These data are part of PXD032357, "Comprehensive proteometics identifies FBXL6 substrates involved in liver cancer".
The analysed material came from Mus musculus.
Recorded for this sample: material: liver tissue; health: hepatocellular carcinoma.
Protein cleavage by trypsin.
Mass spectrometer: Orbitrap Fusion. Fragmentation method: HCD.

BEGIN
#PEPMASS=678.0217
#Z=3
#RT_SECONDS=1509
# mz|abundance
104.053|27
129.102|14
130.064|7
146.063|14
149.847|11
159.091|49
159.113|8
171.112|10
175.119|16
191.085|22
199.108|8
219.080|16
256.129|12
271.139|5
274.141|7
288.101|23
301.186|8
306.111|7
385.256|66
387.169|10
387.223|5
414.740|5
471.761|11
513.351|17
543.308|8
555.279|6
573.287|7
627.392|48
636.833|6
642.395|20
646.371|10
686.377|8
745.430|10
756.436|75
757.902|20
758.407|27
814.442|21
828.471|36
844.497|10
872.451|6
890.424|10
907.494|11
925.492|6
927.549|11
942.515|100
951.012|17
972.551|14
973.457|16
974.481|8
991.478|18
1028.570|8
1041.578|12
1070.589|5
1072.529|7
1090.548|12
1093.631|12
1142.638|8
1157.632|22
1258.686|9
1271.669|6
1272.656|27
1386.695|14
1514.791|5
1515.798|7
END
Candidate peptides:
  MSSVLKDETVWEK(+114.04)PLR (99%)
Elemental formula: C89H146N24O28S | Calculated monoisotopic mass: 2031.0459 Da | Error: -1.3 ppm | Share of listed intensity explained: 67% | Neutral mass: 2031.043 Da
Peak assignments: imm M at 104.053, imm W at 159.091, y1 at 175.119, a2 at 191.085, b2 at 219.080, int SSV-H2O at 256.129, int SSV at 274.141, b3-H2O at 288.101, b3 at 306.111, y3 at 385.256, b4-H2O at 387.169, int SSVL at 387.223, y6^2+ at 471.761, y4 at 627.392, y5 at 756.436, y11^2+ at 757.902, y11^2+ iso1 at 758.407, y12^2+ at 814.442, b8 at 890.424, y14^2+ at 907.494, y6-NH3 at 925.492, y6 at 942.515, y15^2+ at 951.012, b9-H2O at 973.457, b9 at 991.478, y7 at 1041.578, b10-H2O at 1072.529, b10 at 1090.548, y8 at 1142.638, y9 at 1271.669, y10 at 1386.695, y11 at 1514.791, y11 iso1 at 1515.798